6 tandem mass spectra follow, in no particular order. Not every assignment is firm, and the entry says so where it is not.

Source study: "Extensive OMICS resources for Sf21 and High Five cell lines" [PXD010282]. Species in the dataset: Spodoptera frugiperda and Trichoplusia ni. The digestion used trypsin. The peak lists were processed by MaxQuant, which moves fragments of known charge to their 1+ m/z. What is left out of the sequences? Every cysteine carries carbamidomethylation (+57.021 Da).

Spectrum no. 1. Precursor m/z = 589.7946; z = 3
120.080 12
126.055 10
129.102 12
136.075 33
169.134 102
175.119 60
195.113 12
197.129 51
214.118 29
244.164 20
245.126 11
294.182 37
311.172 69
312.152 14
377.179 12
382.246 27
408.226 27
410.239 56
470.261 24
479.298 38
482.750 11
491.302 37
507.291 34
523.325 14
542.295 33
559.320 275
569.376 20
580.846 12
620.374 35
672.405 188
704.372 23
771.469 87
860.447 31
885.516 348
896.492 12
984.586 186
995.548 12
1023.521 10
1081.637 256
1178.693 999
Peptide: no confident match
Neutral mass: 1766.362 Da

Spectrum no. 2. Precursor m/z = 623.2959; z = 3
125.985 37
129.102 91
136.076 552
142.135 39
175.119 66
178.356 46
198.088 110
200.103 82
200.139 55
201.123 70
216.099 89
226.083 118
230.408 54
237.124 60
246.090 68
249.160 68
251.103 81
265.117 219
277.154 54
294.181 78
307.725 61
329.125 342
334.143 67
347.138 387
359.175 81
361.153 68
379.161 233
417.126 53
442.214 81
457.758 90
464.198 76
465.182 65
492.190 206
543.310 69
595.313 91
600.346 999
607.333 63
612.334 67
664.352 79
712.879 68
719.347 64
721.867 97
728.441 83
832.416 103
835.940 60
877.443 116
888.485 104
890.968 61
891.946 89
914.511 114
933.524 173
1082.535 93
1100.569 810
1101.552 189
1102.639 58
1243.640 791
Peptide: not identified
Neutral mass: 1866.866 Da

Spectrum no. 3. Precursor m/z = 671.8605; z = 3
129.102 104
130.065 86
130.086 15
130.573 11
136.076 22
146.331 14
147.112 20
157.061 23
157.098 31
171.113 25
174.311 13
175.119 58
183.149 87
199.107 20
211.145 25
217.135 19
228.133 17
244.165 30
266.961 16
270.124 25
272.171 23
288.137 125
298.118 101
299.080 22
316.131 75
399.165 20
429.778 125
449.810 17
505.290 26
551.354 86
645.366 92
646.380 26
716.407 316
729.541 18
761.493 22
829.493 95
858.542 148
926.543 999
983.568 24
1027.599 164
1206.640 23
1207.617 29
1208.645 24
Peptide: none found
Neutral mass: 2012.560 Da

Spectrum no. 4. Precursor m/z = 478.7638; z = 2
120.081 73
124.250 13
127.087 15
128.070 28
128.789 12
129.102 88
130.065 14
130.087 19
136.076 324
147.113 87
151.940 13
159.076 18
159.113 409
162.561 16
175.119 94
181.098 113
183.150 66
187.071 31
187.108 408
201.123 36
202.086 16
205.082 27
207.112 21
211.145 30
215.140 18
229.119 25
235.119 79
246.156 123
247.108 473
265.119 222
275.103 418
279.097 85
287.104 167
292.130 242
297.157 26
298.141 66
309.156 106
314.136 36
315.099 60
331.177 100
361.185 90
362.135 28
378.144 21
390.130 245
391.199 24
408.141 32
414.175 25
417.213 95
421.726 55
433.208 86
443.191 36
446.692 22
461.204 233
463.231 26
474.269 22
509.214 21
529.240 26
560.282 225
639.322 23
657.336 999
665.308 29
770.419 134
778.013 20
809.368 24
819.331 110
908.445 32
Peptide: no peptide assigned
Neutral mass: 955.513 Da

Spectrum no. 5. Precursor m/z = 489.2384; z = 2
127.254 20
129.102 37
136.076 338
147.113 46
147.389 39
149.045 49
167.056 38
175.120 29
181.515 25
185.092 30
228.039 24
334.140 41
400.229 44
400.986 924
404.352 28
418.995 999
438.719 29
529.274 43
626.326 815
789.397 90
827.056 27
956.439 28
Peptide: TSYPEGAPR (confidence 98%)
Modified residues: none
Intensity explained: 38%
Cleavages seen: 6 of 8
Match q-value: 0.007
Source protein: Structural maintenance of chromosomes protein (LOC113499145, A0A7E5W3U5)
Species: Trichoplusia ni
Neutral mass: 976.462 Da
Residues the ladder does not order: G6-P8
Annotation: 175.12 is y1 +R, 400.23 is y4 +GAP, 529.27 is y5 +E, 626.33 is y6 +P, 789.40 is y7 +Y, 438.72 is y8++ +S, 334.14 is b3-H2O, 136.08 is imm(Y)

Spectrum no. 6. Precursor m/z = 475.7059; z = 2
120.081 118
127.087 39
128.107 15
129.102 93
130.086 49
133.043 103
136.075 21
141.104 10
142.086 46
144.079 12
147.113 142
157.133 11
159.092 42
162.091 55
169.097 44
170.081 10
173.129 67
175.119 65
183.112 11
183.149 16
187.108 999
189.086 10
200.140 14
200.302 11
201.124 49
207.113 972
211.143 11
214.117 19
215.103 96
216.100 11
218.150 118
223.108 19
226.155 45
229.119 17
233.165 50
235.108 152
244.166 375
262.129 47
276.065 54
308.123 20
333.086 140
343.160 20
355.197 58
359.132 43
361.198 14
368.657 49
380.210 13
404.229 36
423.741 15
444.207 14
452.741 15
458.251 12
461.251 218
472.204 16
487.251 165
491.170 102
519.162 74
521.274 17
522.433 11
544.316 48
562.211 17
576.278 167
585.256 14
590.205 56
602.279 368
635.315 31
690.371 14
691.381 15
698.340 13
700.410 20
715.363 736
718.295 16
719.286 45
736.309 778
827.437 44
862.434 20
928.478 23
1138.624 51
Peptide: DVCDGWAK (confidence 98%)
Modified residues: only the fixed ones
Intensity explained: 43%
Cleavages seen: 6 of 7
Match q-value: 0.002
Source protein: Guanine nucleotide-binding protein-like 1 (LOC113508902, A0A7E5X570)
Species: Trichoplusia ni
Neutral mass: 949.397 Da
Residues the ladder does not order: D1-V2
Annotation: 147.11 is y1 +K, 218.15 is y2 +A, 404.23 is y3 +W, 461.25 is y4 +G, 576.28 is y5 +D, 736.31 is y6 +C, 368.66 is y6++, 215.10 is b2 +DV, 129.10 is y1-H2O, 130.09 is y1-NH3, 200.14 is y2-H2O, 201.12 is y2-NH3, 718.30 is y6-H2O, 719.29 is y6-NH3, 187.11 is a2, 333.09 is int(CDG), 359.13 is int(DGW), 519.16 is int(CDGW), 133.04 is imm(C(cam)), 159.09 is imm(W)